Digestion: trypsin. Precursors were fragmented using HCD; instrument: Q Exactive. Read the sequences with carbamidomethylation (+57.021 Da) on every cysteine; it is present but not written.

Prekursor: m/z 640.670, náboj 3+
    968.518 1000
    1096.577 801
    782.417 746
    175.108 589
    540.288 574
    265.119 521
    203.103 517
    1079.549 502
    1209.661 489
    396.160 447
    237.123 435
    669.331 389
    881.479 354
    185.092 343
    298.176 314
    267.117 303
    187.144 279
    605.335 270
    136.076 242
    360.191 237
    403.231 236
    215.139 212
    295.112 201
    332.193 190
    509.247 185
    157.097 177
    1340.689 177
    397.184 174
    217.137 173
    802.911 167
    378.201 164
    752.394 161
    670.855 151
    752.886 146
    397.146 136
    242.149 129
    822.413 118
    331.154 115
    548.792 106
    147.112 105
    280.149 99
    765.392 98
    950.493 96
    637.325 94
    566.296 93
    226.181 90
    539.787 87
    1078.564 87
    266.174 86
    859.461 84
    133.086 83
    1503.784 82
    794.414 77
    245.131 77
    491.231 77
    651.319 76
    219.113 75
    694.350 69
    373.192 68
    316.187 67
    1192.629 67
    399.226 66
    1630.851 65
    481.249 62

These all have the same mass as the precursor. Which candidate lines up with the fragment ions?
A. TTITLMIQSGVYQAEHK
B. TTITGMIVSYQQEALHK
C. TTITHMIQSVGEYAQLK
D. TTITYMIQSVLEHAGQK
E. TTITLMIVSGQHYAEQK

D, TTITYMIQSVLEHAGQK.

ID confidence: 99%
Assigned peaks: y1 at 147.112, y3 at 332.193, y4 at 403.231, y5 at 540.288, y6 at 669.331, y7 at 782.417, y8 at 881.479, y9 at 968.518, y10 at 1096.577, y10 2+ at 548.792, y11 at 1209.661, y11 2+ at 605.335, y12 at 1340.689, y12 2+ at 670.855, y13 at 1503.784, y13 2+ at 752.394, y14 2+ at 802.911, y15 2+ at 859.461, b2 at 203.103, b3 at 316.187, y6-H2O at 651.319, y7-NH3 at 765.392, y10-H2O at 1078.564, y10-NH3 at 1079.549, y10-H2O 2+ at 539.787, y11-NH3 at 1192.629, b2-H2O at 185.092, b3-H2O at 298.176, b4-H2O at 399.226, a2 at 175.108, internal-TI-CO at 187.144, internal-TI at 215.139, internal-MI-CO at 217.137, internal-TY-CO at 237.123, internal-IQ at 242.149, internal-MI at 245.131, internal-TY at 265.119, internal-YM-CO at 267.117, internal-YM at 295.112, internal-ITY-H2O at 360.191, internal-MIQ at 373.192, internal-ITY at 378.201, internal-TYM at 396.160, internal-ITYM at 509.247, imm Y at 136.076